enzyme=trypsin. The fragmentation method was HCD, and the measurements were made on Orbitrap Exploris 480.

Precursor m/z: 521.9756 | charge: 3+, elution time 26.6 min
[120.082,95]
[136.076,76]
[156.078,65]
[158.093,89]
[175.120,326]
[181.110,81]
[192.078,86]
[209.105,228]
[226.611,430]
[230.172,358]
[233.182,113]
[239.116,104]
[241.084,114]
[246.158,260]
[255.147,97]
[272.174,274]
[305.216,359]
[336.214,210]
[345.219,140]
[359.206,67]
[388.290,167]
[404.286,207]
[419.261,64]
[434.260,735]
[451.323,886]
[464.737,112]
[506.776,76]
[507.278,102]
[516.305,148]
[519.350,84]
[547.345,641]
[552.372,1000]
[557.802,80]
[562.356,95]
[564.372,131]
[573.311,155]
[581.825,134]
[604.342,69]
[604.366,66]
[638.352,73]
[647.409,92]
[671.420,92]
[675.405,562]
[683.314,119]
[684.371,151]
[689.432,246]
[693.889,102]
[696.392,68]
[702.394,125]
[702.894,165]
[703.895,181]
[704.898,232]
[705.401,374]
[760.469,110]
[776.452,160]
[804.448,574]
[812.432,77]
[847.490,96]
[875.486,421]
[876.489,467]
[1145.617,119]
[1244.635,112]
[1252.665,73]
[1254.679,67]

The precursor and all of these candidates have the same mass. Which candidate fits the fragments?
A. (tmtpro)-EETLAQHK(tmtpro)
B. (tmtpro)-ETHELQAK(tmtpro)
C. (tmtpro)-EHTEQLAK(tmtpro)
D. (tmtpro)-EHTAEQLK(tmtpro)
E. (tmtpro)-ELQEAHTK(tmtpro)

Option: E; peptide: (tmtpro)-ELQEAHTK(tmtpro).

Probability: 0.99
Explained peaks: 451.323 y1, 552.372 y2, 689.432 y3, 345.219 y3(2+), 760.469 y4, 434.260 b1, 547.345 b2, 675.405 b3, 804.448 b4, 875.486 b5, 506.776 b6(2+), 671.420 y3-H2O, 336.214 y3-H2O(2+), 519.350 a2, 647.409 a3, 776.452 a4, 847.490 a5, 181.110 int AH-CO, 209.105 int AH, 239.116 int HT, 305.216 intact tag, 876.489 b5 isotope